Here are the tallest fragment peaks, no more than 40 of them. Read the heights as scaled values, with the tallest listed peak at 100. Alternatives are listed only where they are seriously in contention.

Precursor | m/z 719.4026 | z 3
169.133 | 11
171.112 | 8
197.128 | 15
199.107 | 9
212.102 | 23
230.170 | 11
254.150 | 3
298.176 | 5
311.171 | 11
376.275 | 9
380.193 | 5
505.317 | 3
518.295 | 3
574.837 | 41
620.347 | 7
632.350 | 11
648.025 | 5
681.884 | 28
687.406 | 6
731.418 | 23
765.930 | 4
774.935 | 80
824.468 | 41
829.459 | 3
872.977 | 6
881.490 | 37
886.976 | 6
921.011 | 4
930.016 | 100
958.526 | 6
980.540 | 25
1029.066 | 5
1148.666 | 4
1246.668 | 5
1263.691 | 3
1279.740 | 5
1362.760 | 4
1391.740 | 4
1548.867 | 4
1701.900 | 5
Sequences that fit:
1. VPTPNVSVVDLTC[+57.0215]RLEK[+229.1629] (prob. 99%)
Molecular formula: C91[13C]4H163N24[15N]O29S
Precursor error: -0.7 ppm
Explained intensity: 92%
Bond coverage: 13 of 16
Species: Felis catus
Observed mass: 2155.186 Da
Order taken from the database: T12-L15
Annotated peaks:
930.016: y(14) 2+
774.935: y(11) 2+
574.837: y(7) 2+
824.468: y(12) 2+
881.490: y(13) 2+
681.884: y(9) 2+
980.540: y(15) 2+
731.418: y(10) 2+
212.102: int PN
197.128: b(2)
169.133: a(2)
632.350: y(8) 2+
230.170: tag ion
311.171: int PNV
199.107: int PT
376.275: y(1)
171.112: int PT-CO
620.347: y(14) 3+
872.977: y(13)-NH3 2+
298.176: b(3)
1029.066: y(16) 2+
1246.668: y(8)-NH3
1148.666: y(7)
765.930: y(11)-H2O 2+
1362.760: y(9)
921.011: y(14)-H2O 2+
1548.867: y(11)
1263.691: y(8)
518.295: y(6) 2+
505.317: y(2)

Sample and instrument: organism=Felis catus. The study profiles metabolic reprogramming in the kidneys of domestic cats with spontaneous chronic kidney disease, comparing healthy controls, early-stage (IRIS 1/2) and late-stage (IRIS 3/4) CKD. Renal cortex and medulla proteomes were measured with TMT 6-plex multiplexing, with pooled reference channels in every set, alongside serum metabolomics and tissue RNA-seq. The sample: material: kidney medulla. Digest: trypsin. The instrument in this experiment was Orbitrap Fusion Lumos.